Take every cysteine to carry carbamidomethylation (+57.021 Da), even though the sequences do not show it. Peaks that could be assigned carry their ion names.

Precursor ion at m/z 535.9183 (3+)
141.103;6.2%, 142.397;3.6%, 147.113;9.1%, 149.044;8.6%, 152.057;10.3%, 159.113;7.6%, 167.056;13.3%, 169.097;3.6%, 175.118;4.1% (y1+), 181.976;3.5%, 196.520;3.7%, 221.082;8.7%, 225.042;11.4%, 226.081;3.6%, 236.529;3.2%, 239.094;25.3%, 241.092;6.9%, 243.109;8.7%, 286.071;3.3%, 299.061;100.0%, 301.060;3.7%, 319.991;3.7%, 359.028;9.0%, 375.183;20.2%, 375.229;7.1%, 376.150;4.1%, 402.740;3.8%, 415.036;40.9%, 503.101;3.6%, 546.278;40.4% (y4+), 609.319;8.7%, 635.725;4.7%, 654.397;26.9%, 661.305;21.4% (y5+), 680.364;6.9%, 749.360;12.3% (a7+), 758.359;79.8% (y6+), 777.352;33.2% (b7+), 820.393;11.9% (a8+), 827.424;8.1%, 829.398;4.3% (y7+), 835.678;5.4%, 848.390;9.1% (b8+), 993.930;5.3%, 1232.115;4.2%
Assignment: DDRVSGFAPDGWQR
Conf.: 0.90
Modified residues: none | Formula: C69H100N22O23 | Precursor error: -0.1 ppm | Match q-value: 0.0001 | From protein: Uncharacterized helicase C28H8.3 (C28H8.3, Q09475) | Residues: 777-790 | Protein's organism: Caenorhabditis elegans | Measured neutral mass: 1604.733 Da | Residues the ladder does not order: D1-F7, G11-Q13

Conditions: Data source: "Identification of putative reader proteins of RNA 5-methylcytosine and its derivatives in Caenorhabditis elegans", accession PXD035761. Source species: Caenorhabditis elegans. Sample conditions: material: whole worm lysate, RNA bait pulldown; time: gravid adult; medium: NGM plates with E. coli HB101. Proteins were proteolysed with trypsin. Mass spectrometer used: Q Exactive. The peak lists were processed by MaxQuant, which moves fragments of known charge to their 1+ m/z.